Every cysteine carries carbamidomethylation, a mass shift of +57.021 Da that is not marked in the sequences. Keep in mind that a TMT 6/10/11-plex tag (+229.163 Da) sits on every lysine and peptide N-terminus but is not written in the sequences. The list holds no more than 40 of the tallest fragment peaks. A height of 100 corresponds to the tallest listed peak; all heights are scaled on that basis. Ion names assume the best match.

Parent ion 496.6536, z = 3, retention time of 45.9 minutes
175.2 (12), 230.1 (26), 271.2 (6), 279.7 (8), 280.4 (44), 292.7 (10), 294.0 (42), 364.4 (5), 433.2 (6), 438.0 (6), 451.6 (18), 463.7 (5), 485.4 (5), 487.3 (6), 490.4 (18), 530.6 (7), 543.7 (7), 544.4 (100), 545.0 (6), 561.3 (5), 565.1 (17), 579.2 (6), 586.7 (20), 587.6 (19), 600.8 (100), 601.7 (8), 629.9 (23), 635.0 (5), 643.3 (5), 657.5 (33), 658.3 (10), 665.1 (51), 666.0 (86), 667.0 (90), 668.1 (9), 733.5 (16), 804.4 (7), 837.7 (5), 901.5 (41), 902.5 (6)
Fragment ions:
544.4 → b6++
600.8 → b7++
294.0 → y5++
901.5 → y8
657.5 → b8++
451.6 → y8++
733.5 → y6
175.2 → y1
804.4 → y7
487.3 → b5++
271.2 → y2-NH3
Sequence: KPAFANLLR
ID confidence: 99%
Calculated mass: 1486.9390 Da; Precursor mass error: +0.0 ppm; Explained intensity: 42%; Cleavages seen: 8 of 8; Source protein: Type 2 lactosamine alpha-2,3-sialyltransferase (St3gal6, Q8VIB3); Location: 48-56; Taxon: Mus musculus; Residues whose order the peaks leave open: none

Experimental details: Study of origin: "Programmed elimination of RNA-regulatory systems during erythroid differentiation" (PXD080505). Organisms in this study: Homo sapiens and Mus musculus. Sample conditions: material: sorted blood reticulocytes; method: TMT multiplexed, SPS-MS3 with FAIMS; fraction: BPRP fraction 01. Protein digestion was performed with trypsin. Fragmentation mode: CID. Fragment masses are of low resolution, good to about 0.5 m/z.